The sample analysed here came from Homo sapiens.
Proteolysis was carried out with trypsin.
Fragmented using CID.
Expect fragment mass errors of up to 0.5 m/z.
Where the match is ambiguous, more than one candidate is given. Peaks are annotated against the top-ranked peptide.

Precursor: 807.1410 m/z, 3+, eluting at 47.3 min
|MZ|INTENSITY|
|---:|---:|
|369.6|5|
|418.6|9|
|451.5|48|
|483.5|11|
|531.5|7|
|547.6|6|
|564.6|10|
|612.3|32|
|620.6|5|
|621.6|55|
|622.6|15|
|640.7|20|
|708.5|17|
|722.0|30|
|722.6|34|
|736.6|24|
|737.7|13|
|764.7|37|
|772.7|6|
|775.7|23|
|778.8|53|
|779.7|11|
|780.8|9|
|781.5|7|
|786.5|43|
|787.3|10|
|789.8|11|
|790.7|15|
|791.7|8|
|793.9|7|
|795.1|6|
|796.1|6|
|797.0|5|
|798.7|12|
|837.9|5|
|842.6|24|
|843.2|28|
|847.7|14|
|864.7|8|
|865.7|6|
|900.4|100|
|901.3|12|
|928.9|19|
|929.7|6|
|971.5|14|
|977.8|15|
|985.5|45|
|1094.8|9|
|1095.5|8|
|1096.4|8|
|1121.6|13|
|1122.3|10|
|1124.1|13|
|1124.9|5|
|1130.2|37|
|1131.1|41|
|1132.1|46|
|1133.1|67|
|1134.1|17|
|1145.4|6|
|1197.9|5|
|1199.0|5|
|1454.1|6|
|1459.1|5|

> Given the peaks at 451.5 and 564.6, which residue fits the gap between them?
Peak-to-peak difference 113.1; matches leucine or isoleucine (L/I), residue mass 113.1.

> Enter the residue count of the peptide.
13 residues.

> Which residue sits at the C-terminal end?
Lysine (K)

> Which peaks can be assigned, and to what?
451.5  y1+
564.6  y2+
621.6  y3+
736.6  y4+
864.7  y5+
977.8  y6+
1197.9  y8+
369.6  b1++
483.5  b3++
612.3  b5++
640.7  b6++
722.0  b7++
778.8  b8++
900.4  b10++
928.9  b11++
985.5  b12++
847.7  y5-NH3+
622.6  y3+ isotope

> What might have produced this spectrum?
[TMTpro]-K[TMTpro]VEQEGYLQDGIK[TMTpro]
How sure: 99%
Also possible: none found